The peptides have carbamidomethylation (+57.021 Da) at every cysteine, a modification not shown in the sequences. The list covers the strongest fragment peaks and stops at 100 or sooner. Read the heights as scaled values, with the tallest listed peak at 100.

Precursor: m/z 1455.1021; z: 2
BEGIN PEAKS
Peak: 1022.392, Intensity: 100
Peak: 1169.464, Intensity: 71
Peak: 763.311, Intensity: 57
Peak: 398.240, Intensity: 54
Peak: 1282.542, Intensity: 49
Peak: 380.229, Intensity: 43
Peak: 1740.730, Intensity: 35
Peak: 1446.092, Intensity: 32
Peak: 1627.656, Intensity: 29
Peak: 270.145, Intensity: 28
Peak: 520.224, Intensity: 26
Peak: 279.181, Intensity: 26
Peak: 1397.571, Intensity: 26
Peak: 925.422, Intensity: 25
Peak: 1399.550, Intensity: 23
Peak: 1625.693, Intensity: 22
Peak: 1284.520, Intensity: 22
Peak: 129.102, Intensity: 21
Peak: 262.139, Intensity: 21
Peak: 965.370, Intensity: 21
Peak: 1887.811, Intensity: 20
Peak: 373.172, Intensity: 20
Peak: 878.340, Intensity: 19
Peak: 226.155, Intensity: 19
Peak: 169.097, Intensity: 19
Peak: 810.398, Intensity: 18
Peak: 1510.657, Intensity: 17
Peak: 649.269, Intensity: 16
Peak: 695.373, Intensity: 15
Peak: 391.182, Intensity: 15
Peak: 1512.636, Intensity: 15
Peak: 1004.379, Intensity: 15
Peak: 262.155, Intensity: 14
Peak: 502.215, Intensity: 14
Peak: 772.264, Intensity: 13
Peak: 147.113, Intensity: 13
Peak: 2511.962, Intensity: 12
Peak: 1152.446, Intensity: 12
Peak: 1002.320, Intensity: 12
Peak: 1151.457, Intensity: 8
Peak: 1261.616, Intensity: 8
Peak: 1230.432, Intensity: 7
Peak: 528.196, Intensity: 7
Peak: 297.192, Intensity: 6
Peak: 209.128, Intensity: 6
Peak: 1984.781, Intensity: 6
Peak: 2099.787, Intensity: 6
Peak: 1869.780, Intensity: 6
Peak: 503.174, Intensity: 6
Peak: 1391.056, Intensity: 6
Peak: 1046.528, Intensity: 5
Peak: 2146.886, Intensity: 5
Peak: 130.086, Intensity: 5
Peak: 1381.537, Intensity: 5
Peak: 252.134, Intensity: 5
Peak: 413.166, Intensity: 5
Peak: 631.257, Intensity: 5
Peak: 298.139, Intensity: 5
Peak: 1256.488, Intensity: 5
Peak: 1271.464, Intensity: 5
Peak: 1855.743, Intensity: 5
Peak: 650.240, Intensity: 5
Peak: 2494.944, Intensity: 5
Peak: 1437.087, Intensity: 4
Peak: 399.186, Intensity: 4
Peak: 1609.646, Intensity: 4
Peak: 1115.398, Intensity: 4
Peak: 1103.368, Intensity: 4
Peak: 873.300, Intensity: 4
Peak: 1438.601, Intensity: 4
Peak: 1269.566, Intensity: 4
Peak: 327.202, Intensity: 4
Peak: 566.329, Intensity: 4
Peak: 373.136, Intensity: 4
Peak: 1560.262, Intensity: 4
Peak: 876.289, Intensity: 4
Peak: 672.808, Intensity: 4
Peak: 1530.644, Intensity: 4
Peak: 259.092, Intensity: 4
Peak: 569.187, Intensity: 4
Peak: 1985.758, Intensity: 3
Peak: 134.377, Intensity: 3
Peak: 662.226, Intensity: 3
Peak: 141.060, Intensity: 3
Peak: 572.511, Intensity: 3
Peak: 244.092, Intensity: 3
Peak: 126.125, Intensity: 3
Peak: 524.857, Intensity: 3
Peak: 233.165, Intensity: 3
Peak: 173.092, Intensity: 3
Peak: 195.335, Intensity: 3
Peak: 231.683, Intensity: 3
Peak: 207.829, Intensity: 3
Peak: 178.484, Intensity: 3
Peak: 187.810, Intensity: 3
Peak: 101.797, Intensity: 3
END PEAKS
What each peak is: 147.11 y1, 262.14 y2, 391.18 y3, 520.22 y4, 649.27 y5, 763.31 y6, 878.34 y7, 965.37 y8, 1022.39 y9, 1169.46 y10, 1282.54 y11, 1397.57 y12, 1510.66 y13, 1625.69 y14, 1855.74 y16, 1984.78 y17, 2099.79 y18, 2511.96 y22, 1256.49 y22^2, 1391.06 y25^2, 226.16 b2, 297.19 b3, 398.24 b4, 566.33 b6, 695.37 b7, 810.40 b8, 925.42 b9, 1284.52 b12, 1399.55 b13, 1512.64 b14, 1627.66 b15, 1740.73 b16, 1887.81 b17, 2146.89 b20, 129.10 y1-H2O, 130.09 y1-NH3, 373.17 y3-H2O, 502.22 y4-H2O, 631.26 y5-H2O, 1004.38 y9-H2O, 1151.46 y10-H2O, 2494.94 y22-NH3, 209.13 b2-NH3, 279.18 b3-H2O, 380.23 b4-H2O, 1381.54 b13-H2O, 1609.65 b15-H2O, 1446.09 p-H2O^2, 169.10 int(PA), 173.09 int(AT), 244.09 int(NE), 252.13 int(PAT-H2O), 259.09 int(EE), 270.15 int(PAT), 298.14 int(PAE), 373.14 int(NEE), 399.19 int(TPAE), 413.17 int(PAED), 528.20 int(PAEDD)
Likeliest peptide: KPATPAEDDEDDDIDLFGSDNEEEDK
Estimated confidence: 99%
Mods: none
Elemental formula: C119H177N29O56
Calculated mass: 2908.1894 Da
Explained intensity: 86%
Protein: Elongation factor 1-delta (EEF1D, P29692)
Protein positions: 144-169

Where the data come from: The sample analysed here came from Homo sapiens. Conditions of this sample: material: T lymphocyte nuclei; extract: TiO2 phosphopeptide enrichment; silac mix: resting vs IL-2 stimulated 5 min. The protease here was trypsin. Note that fragmentation was by HCD.